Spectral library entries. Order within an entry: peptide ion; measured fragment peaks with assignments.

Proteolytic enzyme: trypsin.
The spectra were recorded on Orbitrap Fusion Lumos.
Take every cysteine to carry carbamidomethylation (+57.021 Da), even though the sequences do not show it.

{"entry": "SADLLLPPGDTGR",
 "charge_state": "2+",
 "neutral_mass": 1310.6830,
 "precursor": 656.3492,
 "peaks": [[110.071,1],[120.081,8],[131.081,2,"a2"],[159.076,3,"b2"],[171.076,3],[175.119,4,"y1"],[191.117,1],[199.180,2,"LL-CO internal"],[201.123,3,"DL-CO internal"],[219.079,10],[219.112,1],[227.175,4,"LL internal"],[229.118,3,"DL internal"],[247.074,9],[254.148,1],[256.093,1,"b3-H2O"],[274.102,20,"b3"],[288.135,2],[300.154,2,"ADL internal"],[301.647,1,"y6++"],[302.112,2],[333.188,12,"y3"],[341.181,1],[342.162,3],[342.204,3,"DLL internal"],[359.192,7,"a4"],[369.175,5,"b4-H2O"],[387.187,17,"b4"],[394.142,6],[411.223,1],[413.237,1,"ADLL internal"],[418.240,9],[454.264,2],[455.248,4],[472.276,6,"a5"],[482.259,7,"b5-H2O"],[500.271,13,"b5"],[505.234,2,"y5"],[520.935,1],[533.263,2],[534.201,1],[542.256,1],[543.240,2],[568.333,2],[585.360,1,"a6"],[595.339,1,"b6-H2O"],[600.346,1],[602.289,6,"y6"],[604.299,3],[613.353,2,"b6"],[639.307,3],[661.326,23],[681.332,5,"y7-H2O"],[682.318,7,"y7-NH3"],[699.341,100,"y7"],[760.395,8],[794.416,1,"y8-H2O"],[812.424,25,"y8"],[847.425,17],[918.462,14],[925.510,9,"y9"],[1009.500,2],[1065.531,5]]}
Confidence: 99%

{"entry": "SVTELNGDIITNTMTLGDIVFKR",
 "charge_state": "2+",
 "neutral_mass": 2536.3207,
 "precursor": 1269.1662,
 "peaks": [[159.113,19,"a2"],[172.071,4,"NG internal"],[175.119,31,"y1"],[187.107,20,"b2"],[203.103,6,"TE-CO internal"],[213.087,8,"TE-H2O internal"],[231.097,30,"TE internal"],[243.133,4,"EL internal"],[270.144,19,"b3-H2O"],[286.140,5,"GDI internal"],[287.098,15,"NGD internal"],[288.155,19,"b3"],[303.214,8,"y2"],[344.179,17,"TEL internal"],[371.189,8],[381.174,8],[383.156,7],[399.183,60,"b4-H2O"],[413.202,6],[417.197,32,"b4"],[450.282,20,"y3"],[458.226,6,"TELN internal"],[485.269,6],[502.286,6,"a5"],[511.214,6],[512.268,19,"b5-H2O"],[530.281,8,"b5"],[549.353,16,"y4"],[595.236,5],[613.242,9],[630.278,10],[662.434,68,"y5"],[701.352,4,"b7"],[726.331,5],[777.455,6,"y6"],[781.346,5],[798.364,8,"b8-H2O"],[799.350,11,"b8-NH3"],[816.366,14,"b8"],[829.389,4],[834.486,34,"y7"],[911.437,4,"b9-H2O"],[912.428,7,"b9-NH3"],[929.453,5,"b9"],[947.574,13,"y8"],[948.562,8],[1001.485,11],[1048.612,35,"y9"],[1179.647,35,"y10"],[1280.707,17,"y11"],[1377.716,4,"y12-NH3"],[1378.704,5],[1394.749,38,"y12"],[1396.741,8],[1478.777,12,"y13-NH3"],[1495.789,100,"y13"],[1497.781,17],[1525.782,11],[1590.853,9,"y14-H2O"],[1608.877,70,"y14"],[1721.928,11],[1722.961,12],[1894.010,6,"y17"],[1894.978,10]]}
Confidence: 99%

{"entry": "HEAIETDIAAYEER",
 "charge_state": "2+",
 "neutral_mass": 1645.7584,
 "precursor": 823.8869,
 "peaks": [[110.071,70,"imm. H"],[136.076,3,"imm. Y"],[138.066,3],[158.092,2,"y1-NH3"],[175.119,19,"y1"],[176.082,3],[194.092,6],[201.087,3,"EA internal"],[221.103,9],[222.086,3],[239.113,38,"a2"],[243.133,2,"IE internal"],[249.098,23,"b2-H2O"],[250.077,3],[267.108,92,"b2"],[287.133,2,"y2-NH3"],[302.124,2],[304.161,20,"y2"],[314.171,2,"EAI internal"],[320.135,46,"b3-H2O"],[328.114,1,"ETD-H2O internal"],[338.145,37,"b3"],[346.126,2,"ETD internal"],[398.167,2],[423.234,11,"a4"],[433.207,5,"y3"],[441.200,1],[451.229,18,"b4"],[459.209,2,"IETD internal"],[472.242,1],[512.236,2],[530.244,4],[552.279,2,"a5"],[579.241,3,"y4-NH3"],[580.271,8,"b5"],[596.266,6,"y4"],[601.276,2],[650.280,1,"y5-NH3"],[663.308,2,"b6-H2O"],[667.304,8,"y5"],[714.364,2],[738.340,17,"y6"],[778.342,2,"b7-H2O"],[796.346,9,"b7"],[814.881,5,"parent-H2O++"],[851.424,51,"y7"],[909.438,4],[949.431,2,"y8-NH3"],[966.450,17,"y8"],[980.466,3,"b9"],[1023.482,2],[1049.481,2,"y9-H2O"],[1051.502,3,"b10"],[1067.499,41,"y9"],[1178.530,9,"y10-H2O"],[1196.540,60,"y10"],[1309.623,39,"y11"],[1362.648,4,"y12-H2O"],[1380.660,100,"y12"],[1491.695,6,"y13-H2O"],[1509.703,35,"y13"],[1519.700,1],[1610.742,8],[1646.758,29,"parent"]]}
Confidence: 99%

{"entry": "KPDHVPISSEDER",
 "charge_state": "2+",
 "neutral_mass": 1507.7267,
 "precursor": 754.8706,
 "peaks": [[110.071,4,"imm. H"],[129.102,1],[156.077,2],[175.119,6,"y1"],[208.144,1,"b2-H2O"],[209.141,3,"HV-CO internal"],[225.171,3],[226.153,2,"b2"],[237.134,5,"HV internal"],[253.092,5,"DH internal"],[255.144,1],[304.161,26,"y2"],[306.144,1],[323.169,7,"b3-H2O"],[332.136,1],[341.181,5,"b3"],[350.145,10,"PDH internal"],[352.160,3,"DHV internal"],[380.155,3],[419.188,2,"y3"],[421.219,3],[422.237,1],[431.201,1],[449.213,9,"PDHV internal"],[460.225,3,"b4-H2O"],[478.239,6,"b4"],[532.286,2],[549.313,9,"a5"],[559.293,5,"b5-H2O"],[577.308,20,"b5"],[629.274,1,"PISSED internal"],[635.256,1,"y5"],[722.292,3,"y6"],[737.321,1],[746.855,1],[835.381,1,"y7"],[914.419,3,"y8-H2O"],[915.413,3],[932.429,100,"y8"],[1031.498,13,"y9"],[1168.554,16,"y10"],[1205.574,5,"b11"],[1283.589,5,"y11"],[1380.635,8,"y12"],[1490.712,8],[1508.729,43,"parent"]]}
Confidence: 99%